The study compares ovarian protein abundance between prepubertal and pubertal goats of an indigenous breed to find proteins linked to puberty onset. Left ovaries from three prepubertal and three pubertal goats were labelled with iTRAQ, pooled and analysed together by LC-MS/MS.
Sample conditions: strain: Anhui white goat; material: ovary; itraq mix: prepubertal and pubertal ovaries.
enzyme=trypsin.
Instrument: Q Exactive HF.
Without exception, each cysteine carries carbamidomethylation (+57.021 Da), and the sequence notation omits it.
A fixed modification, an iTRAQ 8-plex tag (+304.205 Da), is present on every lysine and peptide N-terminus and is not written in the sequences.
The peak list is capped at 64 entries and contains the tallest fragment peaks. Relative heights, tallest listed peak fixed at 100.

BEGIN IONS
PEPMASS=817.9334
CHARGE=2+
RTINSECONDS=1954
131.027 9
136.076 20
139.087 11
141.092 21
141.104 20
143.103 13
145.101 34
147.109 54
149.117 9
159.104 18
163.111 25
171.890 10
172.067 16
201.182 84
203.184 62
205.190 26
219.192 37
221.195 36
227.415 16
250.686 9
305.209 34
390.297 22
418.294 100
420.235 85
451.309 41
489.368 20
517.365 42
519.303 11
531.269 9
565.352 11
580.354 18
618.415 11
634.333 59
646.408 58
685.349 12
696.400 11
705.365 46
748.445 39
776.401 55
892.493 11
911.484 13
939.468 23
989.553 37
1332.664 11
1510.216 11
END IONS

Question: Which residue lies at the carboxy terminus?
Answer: Lysine [K].

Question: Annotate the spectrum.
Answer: 451.31 -> y(1) | 565.35 -> y(2) | 696.40 -> y(3) | 420.24 -> b(1) | 519.30 -> b(2) | 634.33 -> b(3) | 705.37 -> b(4) | 776.40 -> b(5) | 939.47 -> b(6) | 136.08 -> imm Y | 305.21 -> intact tag

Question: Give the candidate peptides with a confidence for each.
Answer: DVDAAYMNK (99%)

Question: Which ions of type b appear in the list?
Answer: b1, b2, b3, b4, b5 and b6.

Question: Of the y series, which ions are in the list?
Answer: y1, y2 and y3.

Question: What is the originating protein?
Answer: Keratin, type II cytoskeletal 5 (KRT5, P13647, Homo sapiens), residues 278 to 286 (shared; other genes: 16).

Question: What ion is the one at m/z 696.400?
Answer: The ion y(3) accounts for m/z 696.400: the last 3 residues (MNK), charge 1+.